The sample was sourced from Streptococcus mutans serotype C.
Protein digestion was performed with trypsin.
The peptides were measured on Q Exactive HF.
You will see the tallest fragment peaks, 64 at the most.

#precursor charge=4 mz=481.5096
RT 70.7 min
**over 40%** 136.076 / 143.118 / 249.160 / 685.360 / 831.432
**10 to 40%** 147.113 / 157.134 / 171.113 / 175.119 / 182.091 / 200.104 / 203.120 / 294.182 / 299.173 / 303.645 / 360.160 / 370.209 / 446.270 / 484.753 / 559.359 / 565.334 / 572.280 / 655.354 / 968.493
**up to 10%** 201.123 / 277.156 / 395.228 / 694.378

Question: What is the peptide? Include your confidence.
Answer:
* AVQAIMVELHHEGLTFK, 0.99

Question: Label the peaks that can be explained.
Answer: 143.118 -> a2+ | 831.432 -> y7+ | 299.173 -> b3+ | 171.113 -> b2+ | 147.113 -> y1+ | 370.209 -> b4+ | 294.182 -> y2+ | 360.160 -> internal-MVE | 484.753 -> y8++ | 655.354 -> y11++ | 968.493 -> y8+ | 200.104 -> internal-QA | 565.334 -> y5+ | 694.378 -> y6+ | 395.228 -> y3+ | 277.156 -> y2-NH3+